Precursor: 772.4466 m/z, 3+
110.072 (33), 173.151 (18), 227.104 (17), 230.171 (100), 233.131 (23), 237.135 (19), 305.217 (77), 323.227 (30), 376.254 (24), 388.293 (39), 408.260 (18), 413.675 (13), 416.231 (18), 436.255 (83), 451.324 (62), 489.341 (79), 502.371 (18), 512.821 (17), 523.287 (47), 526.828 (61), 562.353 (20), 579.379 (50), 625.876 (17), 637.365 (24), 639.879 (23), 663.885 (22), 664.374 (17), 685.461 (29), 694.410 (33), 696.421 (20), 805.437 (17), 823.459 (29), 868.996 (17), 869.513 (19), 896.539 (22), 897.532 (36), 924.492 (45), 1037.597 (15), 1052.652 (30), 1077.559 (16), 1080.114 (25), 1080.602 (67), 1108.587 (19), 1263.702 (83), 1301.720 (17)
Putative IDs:
* [+304.2071]-MSPK[+304.2071]PELTEDQK[+304.2071] (prob. 0.99)
Precursor error: +6.7 ppm; Explained intensity: 48%; Backbone bonds with an ion: 9 of 11; Residues the ladder does not order: P3-K4, P5-E6
Fragment ions:
* 451.32 = y1
* 579.38 = y2
* 694.41 = y3
* 823.46 = y4
* 924.49 = y5
* 1037.60 = y6
* 1263.70 = y8
* 436.26 = b1
* 523.29 = b2
* 1052.65 = b4
* 526.83 = b4++
* 639.88 = b6++
* 696.42 = b7++
* 869.00 = b10++
* 562.35 = y2-NH3
* 805.44 = y4-H2O
* 408.26 = a1
* 305.22 = intact tag

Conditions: The sample is from Mus musculus. The protease used was trypsin. Data acquired on Orbitrap Fusion Lumos.